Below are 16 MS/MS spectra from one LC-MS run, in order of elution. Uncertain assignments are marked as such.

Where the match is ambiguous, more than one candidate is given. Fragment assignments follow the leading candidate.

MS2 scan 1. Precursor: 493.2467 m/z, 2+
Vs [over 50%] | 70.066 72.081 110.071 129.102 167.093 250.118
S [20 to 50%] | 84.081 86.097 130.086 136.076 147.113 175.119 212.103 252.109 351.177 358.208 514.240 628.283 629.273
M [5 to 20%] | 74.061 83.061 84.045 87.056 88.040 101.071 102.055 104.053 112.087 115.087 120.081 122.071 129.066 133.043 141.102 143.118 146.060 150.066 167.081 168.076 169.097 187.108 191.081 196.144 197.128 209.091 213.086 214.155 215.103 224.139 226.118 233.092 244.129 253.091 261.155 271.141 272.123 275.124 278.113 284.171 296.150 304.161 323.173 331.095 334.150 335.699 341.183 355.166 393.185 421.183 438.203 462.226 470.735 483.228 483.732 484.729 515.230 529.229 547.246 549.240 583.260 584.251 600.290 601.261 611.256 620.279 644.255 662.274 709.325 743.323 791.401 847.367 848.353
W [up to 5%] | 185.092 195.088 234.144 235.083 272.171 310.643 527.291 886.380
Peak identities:
P immonium 70.066
V immonium 72.081
K-NH3 immonium 84.081
N immonium 87.056
H immonium 110.071
y1-H2O 129.102
y1-NH3 130.086
Y immonium 136.076
y1 147.113
a1 167.093
y2-NH3 244.129
b2 252.109
y2 261.155
y3-NH3 341.183
b3 351.177
y3 358.208
precursor-NH3++ 484.729
b4 514.240
a5 600.290
b5-NH3 611.256
b5 628.283
y7 791.401
Proposed peptides: {"H(cam)GVYNPNK": "65%", "(cam)-HGVYNPNK": "20%"}

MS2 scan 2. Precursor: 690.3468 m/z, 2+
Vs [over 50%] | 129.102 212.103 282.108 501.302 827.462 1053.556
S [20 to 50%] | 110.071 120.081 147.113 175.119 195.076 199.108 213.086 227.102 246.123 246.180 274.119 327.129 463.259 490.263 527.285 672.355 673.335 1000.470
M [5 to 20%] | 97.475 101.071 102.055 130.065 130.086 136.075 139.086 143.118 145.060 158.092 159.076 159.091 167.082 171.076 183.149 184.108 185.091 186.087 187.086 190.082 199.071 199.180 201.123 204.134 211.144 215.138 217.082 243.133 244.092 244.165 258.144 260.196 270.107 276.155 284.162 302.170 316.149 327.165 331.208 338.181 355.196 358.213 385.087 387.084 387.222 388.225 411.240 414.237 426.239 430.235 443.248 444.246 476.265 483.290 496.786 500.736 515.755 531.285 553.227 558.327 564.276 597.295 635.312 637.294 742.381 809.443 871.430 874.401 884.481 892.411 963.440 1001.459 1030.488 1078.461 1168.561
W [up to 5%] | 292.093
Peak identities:
Q immonium 101.071
E immonium 102.055
y1-H2O 129.102
y1-NH3 130.086
y1 147.113
a2 184.108
b2 212.103
y2 246.180
internal-GTV 258.144
b3 327.129
internal-PTQ 327.165
internal-PGTV 355.196
y4-NH3 387.222
y8++ 414.237
y5-H2O 483.290
y5 501.302
y10++ 527.285
b5 553.227
y8-H2O 809.443
y8 827.462
y10 1053.556
Proposed peptides: {"(cam)-GPDPEPTQPGTVK": "70%"}

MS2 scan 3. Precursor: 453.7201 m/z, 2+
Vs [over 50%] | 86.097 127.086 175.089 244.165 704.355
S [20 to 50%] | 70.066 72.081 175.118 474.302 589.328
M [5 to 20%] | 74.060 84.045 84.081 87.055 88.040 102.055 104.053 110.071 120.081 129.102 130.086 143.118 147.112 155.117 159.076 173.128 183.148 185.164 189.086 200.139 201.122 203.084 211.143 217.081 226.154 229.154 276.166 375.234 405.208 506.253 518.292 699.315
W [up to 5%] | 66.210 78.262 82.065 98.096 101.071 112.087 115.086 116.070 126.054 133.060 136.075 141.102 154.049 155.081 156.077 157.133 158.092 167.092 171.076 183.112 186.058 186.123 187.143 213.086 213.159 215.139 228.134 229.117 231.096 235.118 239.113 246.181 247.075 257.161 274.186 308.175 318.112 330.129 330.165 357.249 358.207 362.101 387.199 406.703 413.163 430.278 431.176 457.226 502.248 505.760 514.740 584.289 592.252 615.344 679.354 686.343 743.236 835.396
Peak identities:
V immonium 72.081
T immonium 74.060
D immonium 88.040
M immonium 104.053
R-NH3 immonium 112.087
y1-NH3 158.092
a2 175.089
y1 175.118
b2 203.084
y2-NH3 257.161
y2 274.186
b3 318.112
internal-DN(deam)V 330.129
y3-NH3 358.207
internal-MDN(deam) 362.101
y3 375.234
internal-DN(deam)VT 431.176
y4 474.302
y5 589.328
y6-H2O 686.343
y6 704.355
y7 835.396
Proposed peptides: {"AMDN(deam)VTVR": "99%"}
Share of listed intensity explained: 33%
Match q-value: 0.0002

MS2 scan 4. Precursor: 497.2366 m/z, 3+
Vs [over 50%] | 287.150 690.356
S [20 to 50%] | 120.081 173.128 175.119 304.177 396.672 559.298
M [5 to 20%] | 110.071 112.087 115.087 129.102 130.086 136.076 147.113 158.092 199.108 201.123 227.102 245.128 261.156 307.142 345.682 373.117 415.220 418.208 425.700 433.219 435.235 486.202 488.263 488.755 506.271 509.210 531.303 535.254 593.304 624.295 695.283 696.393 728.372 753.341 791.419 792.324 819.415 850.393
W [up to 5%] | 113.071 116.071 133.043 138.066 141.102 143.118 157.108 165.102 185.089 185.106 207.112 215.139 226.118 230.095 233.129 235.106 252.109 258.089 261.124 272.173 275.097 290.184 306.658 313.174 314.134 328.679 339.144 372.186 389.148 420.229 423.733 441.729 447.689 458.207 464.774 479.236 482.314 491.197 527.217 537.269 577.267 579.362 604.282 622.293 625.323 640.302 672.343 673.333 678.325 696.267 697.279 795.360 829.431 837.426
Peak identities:
H immonium 110.071
F immonium 120.081
y1-H2O 129.102
y1-NH3 130.086
y1 147.113
b3 252.109
y2 261.156
b4 339.144
y3-H2O 372.186
y7++ 425.700
b6-H2O 509.210
b6 527.217
y4 537.269
b7-H2O 622.293
y5 624.295
b7 640.302
y6 753.341
y7 850.393
Proposed peptides: {"GGHSSTLPESFENK": "90%"}
Share of listed intensity explained: 15%
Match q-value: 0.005

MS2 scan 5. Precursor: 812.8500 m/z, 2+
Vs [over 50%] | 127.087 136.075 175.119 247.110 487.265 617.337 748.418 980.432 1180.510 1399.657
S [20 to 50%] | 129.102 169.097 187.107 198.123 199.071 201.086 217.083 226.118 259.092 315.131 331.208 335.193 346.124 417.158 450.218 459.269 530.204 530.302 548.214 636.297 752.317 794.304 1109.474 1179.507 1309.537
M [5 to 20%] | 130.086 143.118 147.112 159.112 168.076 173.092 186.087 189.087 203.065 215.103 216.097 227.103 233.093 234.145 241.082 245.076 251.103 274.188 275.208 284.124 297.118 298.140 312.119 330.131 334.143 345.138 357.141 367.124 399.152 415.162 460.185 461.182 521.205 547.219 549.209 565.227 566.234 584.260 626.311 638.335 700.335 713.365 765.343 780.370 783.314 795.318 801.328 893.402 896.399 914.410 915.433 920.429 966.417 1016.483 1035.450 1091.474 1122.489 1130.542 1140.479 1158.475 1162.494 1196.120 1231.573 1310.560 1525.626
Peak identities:
y1-H2O 129.102
y1-NH3 130.086
y1 147.112
a2 159.112
b2-H2O 169.097
b2 187.107
y2 234.145
b3-H2O 298.140
internal-EEA-H2O 312.119
internal-EEA 330.131
y3 335.193
internal-ESQ 345.138
internal-SEE 346.124
y4 450.218
y5 636.297
y6 765.343
y7 893.402
y8 980.432
y9 1109.474
y10-H2O 1162.494
y10 1180.510
y13 1525.626
Proposed peptides: {"VSEEAESQQ(deam)WDTSK": "95%"}
Share of listed intensity explained: 25%
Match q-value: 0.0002

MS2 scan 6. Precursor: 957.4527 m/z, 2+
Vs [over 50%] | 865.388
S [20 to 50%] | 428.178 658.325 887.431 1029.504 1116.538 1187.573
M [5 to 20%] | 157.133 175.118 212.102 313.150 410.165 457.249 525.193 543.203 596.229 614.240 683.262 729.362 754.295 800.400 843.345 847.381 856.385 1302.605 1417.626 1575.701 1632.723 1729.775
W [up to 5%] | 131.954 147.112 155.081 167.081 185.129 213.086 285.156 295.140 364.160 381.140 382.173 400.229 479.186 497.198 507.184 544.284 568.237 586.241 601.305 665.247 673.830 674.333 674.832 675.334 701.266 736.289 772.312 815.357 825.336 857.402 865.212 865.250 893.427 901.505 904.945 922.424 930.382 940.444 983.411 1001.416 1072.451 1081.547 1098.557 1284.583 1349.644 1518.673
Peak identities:
internal-PG 155.081
a2 157.133
y1 175.118
b2 185.129
internal-PGG 212.102
internal-PGGT 313.150
y3 400.229
internal-PGGTD 428.178
y4 457.249
internal-PGGTDN(deam) 543.203
y5 544.284
y6 601.305
y7 658.325
y8 729.362
y9 800.400
y20-H2O++ 856.385
y20++ 865.388
y10 887.431
y12 1029.504
y13 1116.538
y14 1187.573
y15-H2O 1284.583
y15 1302.605
y16 1417.626
y17 1518.673
y18 1575.701
y19 1632.723
y20 1729.775
Proposed peptides: {"ALPGGTDN(deam)ASAASAAGGSGPQR": "99%"}
Share of listed intensity explained: 77%
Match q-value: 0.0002

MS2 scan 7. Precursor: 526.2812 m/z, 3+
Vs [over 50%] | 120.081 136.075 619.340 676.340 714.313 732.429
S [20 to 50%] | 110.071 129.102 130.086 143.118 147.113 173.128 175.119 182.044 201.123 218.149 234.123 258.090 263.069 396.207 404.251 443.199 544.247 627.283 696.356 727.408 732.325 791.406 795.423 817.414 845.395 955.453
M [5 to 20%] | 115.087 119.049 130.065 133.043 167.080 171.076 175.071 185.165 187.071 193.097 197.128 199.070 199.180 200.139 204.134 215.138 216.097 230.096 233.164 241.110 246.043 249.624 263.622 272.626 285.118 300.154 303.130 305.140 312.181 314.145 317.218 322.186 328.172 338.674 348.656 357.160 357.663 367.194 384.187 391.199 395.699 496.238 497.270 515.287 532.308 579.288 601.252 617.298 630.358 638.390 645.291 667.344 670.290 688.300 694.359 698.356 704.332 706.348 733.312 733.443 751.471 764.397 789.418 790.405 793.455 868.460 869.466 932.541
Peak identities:
y1-H2O 129.102
y1-NH3 130.086
y1 147.113
y2-H2O 200.139
y2-NH3 201.123
y2 218.149
b5-H2O++ 263.622
b5++ 272.626
internal-SQS-H2O 285.118
internal-SQS 303.130
b6-H2O++ 314.145
y3 317.218
b3 328.172
b7-H2O++ 357.663
y4 404.251
b4 443.199
y5-NH3 515.287
y5 532.308
b5 544.247
a6 617.298
y6 619.340
b6-H2O 627.283
b6 645.291
a7 704.332
b7-H2O 714.313
b7 732.325
y7 732.429
y9 932.541
Proposed peptides: {"RGNN(deam)TTSLLSQSVAK": "90%", "RGN(deam)NTTSLLSQSVAK": "5%"}
Share of listed intensity explained: 36%
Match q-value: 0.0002

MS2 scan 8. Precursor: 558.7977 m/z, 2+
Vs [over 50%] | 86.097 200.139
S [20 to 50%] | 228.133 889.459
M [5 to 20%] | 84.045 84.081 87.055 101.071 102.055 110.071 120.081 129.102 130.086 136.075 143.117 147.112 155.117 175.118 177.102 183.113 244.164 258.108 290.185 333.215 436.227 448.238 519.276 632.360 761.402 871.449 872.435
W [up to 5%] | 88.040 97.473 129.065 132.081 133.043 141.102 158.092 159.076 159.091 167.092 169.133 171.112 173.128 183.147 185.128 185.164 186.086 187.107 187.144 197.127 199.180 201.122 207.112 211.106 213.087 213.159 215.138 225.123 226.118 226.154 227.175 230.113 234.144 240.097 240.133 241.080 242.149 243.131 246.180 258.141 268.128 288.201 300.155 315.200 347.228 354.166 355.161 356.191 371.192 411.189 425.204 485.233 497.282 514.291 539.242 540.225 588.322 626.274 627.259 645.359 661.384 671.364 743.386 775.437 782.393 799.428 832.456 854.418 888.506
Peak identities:
E-H2O immonium 84.045
K-NH3 immonium 84.081
L/I immonium 86.097
a1 87.055
D immonium 88.040
Q immonium 101.071
E immonium 102.055
y1-H2O 129.102
y1-NH3 130.086
y1 147.112
internal-IA 185.128
internal-SV 187.107
a2 200.139
internal-EI-CO 215.138
internal-EI-H2O 225.123
b2 228.133
internal-QE-CO 230.113
internal-QE-H2O 240.097
internal-IQ 242.149
internal-EI 243.131
y2 246.180
internal-QE 258.108
internal-IAD 300.155
y3-H2O 315.200
y3 333.215
b3 356.191
internal-IQE 371.192
y8-H2O++ 436.227
y4 448.238
b4 485.233
y5 519.276
y6 632.360
y7-H2O 743.386
y7 761.402
y8-H2O 871.449
y8-NH3 872.435
y8 889.459
Proposed peptides: {"(cam)-GIQEIADSVK": "65%"}

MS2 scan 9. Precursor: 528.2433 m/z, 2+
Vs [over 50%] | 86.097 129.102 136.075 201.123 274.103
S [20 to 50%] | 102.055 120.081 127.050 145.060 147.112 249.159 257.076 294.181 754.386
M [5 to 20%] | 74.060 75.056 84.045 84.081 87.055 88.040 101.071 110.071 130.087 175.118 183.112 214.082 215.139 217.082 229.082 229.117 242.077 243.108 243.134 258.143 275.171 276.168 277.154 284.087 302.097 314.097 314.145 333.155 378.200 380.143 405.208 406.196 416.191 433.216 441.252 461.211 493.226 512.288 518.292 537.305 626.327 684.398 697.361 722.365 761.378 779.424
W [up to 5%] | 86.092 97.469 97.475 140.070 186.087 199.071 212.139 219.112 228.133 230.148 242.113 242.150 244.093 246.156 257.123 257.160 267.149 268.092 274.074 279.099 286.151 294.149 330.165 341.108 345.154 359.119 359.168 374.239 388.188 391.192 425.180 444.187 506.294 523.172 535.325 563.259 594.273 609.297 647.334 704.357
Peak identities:
E-H2O immonium 84.045
K-NH3 immonium 84.081
N immonium 87.055
D immonium 88.040
E immonium 102.055
F immonium 120.081
y1-H2O 129.102
y1-NH3 130.087
a1 145.060
y1 147.112
internal-GAN 243.108
internal-ANA 257.123
a2 274.103
y2-H2O 276.168
y2-NH3 277.154
b2-H2O 284.087
y2 294.181
b2 302.097
internal-GANA 314.145
internal-NAF 333.155
b3-H2O 341.108
b3 359.119
y8-H2O++ 433.216
y3 441.252
y4 512.288
y5-NH3 609.297
y5 626.327
y6 697.361
y7 754.386
Proposed peptides: {"(cam)-DEGANAFFK": "50%", "DE(cam)GANAFFK": "15%", "D(cam)EGANAFFK": "5%"}

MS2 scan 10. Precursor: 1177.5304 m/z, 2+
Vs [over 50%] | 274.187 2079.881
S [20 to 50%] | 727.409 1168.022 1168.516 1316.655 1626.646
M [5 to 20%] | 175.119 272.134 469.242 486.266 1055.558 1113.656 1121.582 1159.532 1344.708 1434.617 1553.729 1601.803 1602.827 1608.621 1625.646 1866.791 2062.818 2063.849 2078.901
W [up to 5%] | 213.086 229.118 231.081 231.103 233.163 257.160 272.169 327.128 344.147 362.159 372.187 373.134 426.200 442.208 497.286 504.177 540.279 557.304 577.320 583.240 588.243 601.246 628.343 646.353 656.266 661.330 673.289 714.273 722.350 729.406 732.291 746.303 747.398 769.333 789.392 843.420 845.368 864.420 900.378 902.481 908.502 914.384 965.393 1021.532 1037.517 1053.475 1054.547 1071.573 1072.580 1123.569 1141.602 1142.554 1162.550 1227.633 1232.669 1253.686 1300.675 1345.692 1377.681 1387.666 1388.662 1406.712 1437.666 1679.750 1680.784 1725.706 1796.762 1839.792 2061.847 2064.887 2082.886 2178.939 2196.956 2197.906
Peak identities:
y1 175.119
internal-PD 213.086
y2-NH3 257.160
b2 272.134
y2 274.187
y3-NH3 372.187
y4-NH3 469.242
y4 486.266
y5-NH3 540.279
y5 557.304
y6 628.343
b6-NH3 656.266
b6 673.289
y7 727.409
b8 965.393
y11-NH3 1123.569
precursor-NH3++ 1168.022
precursor-NH3++ 13C 1168.516
y12 1227.633
y13 1387.666
y13 13C 1388.662
b14-NH3 1608.621
b14 1625.646
b14 13C 1626.646
b17 1866.791
b19-NH3 2061.847
y20-NH3 2178.939
Proposed peptides: {"RDQSGEYEC(cam)SALNDVAAPDVR at M+2": "99%"}
Share of listed intensity explained: 51%
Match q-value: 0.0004

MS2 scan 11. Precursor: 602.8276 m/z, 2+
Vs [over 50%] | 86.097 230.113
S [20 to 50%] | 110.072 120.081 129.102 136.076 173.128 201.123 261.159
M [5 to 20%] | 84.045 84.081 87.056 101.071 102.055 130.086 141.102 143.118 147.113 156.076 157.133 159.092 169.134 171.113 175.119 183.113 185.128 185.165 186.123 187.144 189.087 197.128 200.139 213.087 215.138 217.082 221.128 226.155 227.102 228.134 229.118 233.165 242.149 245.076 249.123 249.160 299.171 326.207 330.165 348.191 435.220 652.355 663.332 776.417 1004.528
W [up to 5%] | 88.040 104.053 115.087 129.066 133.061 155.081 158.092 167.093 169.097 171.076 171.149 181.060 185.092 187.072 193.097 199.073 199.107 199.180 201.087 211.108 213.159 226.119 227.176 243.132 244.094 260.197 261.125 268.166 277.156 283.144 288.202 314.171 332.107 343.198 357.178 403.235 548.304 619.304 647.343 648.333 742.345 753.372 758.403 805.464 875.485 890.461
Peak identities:
E-H2O immonium 84.045
K-NH3 immonium 84.081
L/I immonium 86.097
N immonium 87.056
E immonium 102.055
y1-H2O 129.102
y1-NH3 130.086
y1 147.113
a2 173.128
b2-H2O 183.113
b2 201.123
y2 261.159
b3 330.165
y3 348.191
y4 435.220
y5 548.304
y6 663.332
y7-H2O 758.403
y7 776.417
y8 875.485
y9 1004.528
Proposed peptides: {"SLEVLN(deam)LSSNK": "99%"}
Share of listed intensity explained: 36%
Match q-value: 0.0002

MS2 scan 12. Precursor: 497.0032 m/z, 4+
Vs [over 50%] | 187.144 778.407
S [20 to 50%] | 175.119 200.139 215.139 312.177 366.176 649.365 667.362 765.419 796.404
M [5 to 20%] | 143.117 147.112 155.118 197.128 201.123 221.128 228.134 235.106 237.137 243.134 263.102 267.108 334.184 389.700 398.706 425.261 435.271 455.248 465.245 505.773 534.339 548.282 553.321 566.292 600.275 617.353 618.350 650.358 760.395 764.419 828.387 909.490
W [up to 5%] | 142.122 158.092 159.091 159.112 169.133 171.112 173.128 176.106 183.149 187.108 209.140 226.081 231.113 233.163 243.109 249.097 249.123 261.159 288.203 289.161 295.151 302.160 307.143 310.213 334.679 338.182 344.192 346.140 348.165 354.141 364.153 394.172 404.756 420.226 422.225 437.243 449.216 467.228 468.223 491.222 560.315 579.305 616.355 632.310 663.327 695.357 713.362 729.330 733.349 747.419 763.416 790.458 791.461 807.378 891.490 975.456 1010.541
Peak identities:
y1-NH3 158.092
y1 175.119
internal-TL-CO 187.144
internal-TL-H2O 197.128
a2 201.123
internal-HV-CO 209.140
internal-TL 215.139
internal-TF-CO 221.128
internal-TF-H2O 231.113
internal-FN(deam)-CO 235.106
internal-HV 237.137
internal-NQ 243.109
internal-LE 243.134
internal-EH-H2O 249.097
internal-TF 249.123
internal-FN(deam) 263.102
internal-EH 267.108
y2-NH3 295.151
y2 312.177
y5++ 334.184
a3 338.182
b3-H2O 348.165
b3 366.176
y6-H2O++ 389.700
y6++ 398.706
y3 425.261
y7++ 455.248
b4 465.245
internal-EHVT 467.228
y8++ 505.773
b5-H2O 548.282
y4 553.321
b5 566.292
y9++ 579.305
y5 667.362
b6 713.362
y6 796.404
b7 828.387
y7 909.490
b8 975.456
y8 1010.541
Proposed peptides: {"VEHVTFN(deam)FTLENQIHR": "98%"}
Share of listed intensity explained: 54%
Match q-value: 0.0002

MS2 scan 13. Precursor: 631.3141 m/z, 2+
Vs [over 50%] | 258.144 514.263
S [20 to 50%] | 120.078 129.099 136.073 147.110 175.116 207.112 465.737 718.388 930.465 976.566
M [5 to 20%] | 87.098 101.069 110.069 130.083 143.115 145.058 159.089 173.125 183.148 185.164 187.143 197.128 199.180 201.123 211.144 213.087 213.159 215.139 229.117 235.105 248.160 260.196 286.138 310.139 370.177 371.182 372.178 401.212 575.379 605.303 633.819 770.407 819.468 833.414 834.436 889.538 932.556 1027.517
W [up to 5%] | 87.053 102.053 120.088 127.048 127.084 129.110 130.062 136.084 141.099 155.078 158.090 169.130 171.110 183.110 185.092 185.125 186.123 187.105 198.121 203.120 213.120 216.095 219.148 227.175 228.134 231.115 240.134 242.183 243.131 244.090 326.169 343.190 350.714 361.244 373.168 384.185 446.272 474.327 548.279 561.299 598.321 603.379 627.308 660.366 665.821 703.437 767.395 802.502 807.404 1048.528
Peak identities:
F immonium 120.078
y1-NH3 158.090
y1 175.116
a2 207.112
b2 235.105
internal-DLG 286.138
internal-PPD 310.139
internal-PDL 326.169
y3-NH3 384.185
y3 401.212
y8++ 465.737
y9++ 514.263
y4 548.279
y5 605.303
internal-PPDLGF 627.308
y6 718.388
y7 833.414
y8 930.465
y9 1027.517
Proposed peptides: {"SFPPDLGFPER": "99%"}
Share of listed intensity explained: 38%
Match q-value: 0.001

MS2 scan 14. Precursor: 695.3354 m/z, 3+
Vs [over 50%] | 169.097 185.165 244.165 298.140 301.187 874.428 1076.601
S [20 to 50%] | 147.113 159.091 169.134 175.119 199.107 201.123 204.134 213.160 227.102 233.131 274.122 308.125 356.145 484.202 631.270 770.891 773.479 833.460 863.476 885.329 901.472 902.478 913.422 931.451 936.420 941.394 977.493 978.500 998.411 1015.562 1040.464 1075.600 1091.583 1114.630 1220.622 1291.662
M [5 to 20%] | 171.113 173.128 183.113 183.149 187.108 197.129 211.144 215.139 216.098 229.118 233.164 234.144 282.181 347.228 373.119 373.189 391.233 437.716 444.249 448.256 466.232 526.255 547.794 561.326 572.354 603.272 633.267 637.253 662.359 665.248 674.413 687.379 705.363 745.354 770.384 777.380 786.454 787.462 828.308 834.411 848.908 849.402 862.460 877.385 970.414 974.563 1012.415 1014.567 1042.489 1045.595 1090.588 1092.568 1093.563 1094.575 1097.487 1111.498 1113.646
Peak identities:
a2 185.165
y1-NH3 187.108
y1 204.134
b2 213.160
y2 301.187
y3 448.256
y7++ 466.232
y5 705.363
y11-H2O++ 745.354
y7 931.451
y14++ 936.420
b8 1040.464
Proposed peptides: {"VLGFC(cam)HYYLPEEQFPK(cam)": "60%", "VLGFC(cam)H(cam)YYLPEEQFPK": "10%"}

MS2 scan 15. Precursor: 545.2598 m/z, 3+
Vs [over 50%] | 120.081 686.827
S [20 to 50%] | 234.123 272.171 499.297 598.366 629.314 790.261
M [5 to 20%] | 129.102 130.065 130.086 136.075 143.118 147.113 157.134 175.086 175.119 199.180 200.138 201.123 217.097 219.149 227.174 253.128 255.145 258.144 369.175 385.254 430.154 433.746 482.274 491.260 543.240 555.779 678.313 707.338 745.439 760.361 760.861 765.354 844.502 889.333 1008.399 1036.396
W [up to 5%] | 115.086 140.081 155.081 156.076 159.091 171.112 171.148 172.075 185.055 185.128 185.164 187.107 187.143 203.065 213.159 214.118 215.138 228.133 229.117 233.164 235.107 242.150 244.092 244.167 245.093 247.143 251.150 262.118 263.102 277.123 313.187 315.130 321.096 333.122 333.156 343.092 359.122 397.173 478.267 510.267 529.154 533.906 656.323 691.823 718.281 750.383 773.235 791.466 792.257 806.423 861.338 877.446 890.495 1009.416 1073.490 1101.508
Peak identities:
F immonium 120.081
y1 175.119
internal-NI-CO 200.138
internal-VN 214.118
internal-VF-CO 219.149
internal-NI 228.133
a2 234.123
internal-FD-CO 235.107
b2-NH3 245.093
internal-VF 247.143
y2-NH3 255.145
b2 262.118
internal-FD 263.102
y2 272.171
y3 385.254
y4-NH3 482.274
y4 499.297
internal-DFE(na)D 529.154
y9++ 555.779
y5 598.366
y10++ 629.314
y11-NH3++ 678.313
y11++ 686.827
y6 745.439
y12++ 760.361
y12++ 13C 760.861
b6-NH3 773.235
b6 790.261
y7 844.502
a7 861.338
b7 889.333
a8 1008.399
b8 1036.396
Proposed peptides: {"NFDFEDVFVNIPR, carrying a sodium ion in place of a proton (+21.982 Da) at an undetermined site": "90%"}

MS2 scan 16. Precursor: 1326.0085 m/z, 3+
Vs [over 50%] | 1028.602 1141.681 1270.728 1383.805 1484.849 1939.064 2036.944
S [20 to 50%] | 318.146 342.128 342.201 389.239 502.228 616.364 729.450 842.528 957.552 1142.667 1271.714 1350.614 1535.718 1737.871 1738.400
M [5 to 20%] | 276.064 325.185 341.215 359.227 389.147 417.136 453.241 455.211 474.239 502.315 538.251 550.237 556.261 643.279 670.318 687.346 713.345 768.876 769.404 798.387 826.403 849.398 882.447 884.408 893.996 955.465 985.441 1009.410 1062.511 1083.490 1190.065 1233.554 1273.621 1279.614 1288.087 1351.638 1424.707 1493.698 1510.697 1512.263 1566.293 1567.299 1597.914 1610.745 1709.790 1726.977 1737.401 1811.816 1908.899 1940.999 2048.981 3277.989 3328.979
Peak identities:
internal-DC(cam) 276.064
internal-PQV 325.185
internal-ILN 341.215
internal-PDE 342.128
b3 342.201
internal-LDC(cam) 389.147
y3 389.239
internal-PQVQ 453.241
internal-PDEL 455.211
a4 474.239
b4 502.228
y4 502.315
internal-PDELT 556.261
y5 616.364
internal-PYVAQQ 687.346
y6 729.450
b7 826.403
y7 842.528
y8 957.552
y9 1028.602
y10 1141.681
y11 1270.728
b22-NH3++ 1288.087
b11 1350.614
y12 1383.805
y13 1484.849
y27-H2O++ 1566.293
y14 1597.914
b13 1610.745
b14 1709.790
y15 1726.977
y30++ 1737.401
b16 1908.899
y17 1939.064
b17 2036.944
Proposed peptides: {"LLDC(cam)PQVQC(cam)VHPYVAQQPDELTLELADILNILEK at M+1": "85%", "LLDC(cam)PQVQC(cam)VHPYVAQQ(deam)PDELTLELADILNILEK": "10%"}
Share of listed intensity explained: 64%
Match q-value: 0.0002

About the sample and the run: Sampled organism(s): Mus musculus. Recorded for this sample: genotype: wild type. Proteins were cut into peptides with trypsin. The peptide ions were fragmented by HCD; the mass spectrometer was Q Exactive Plus.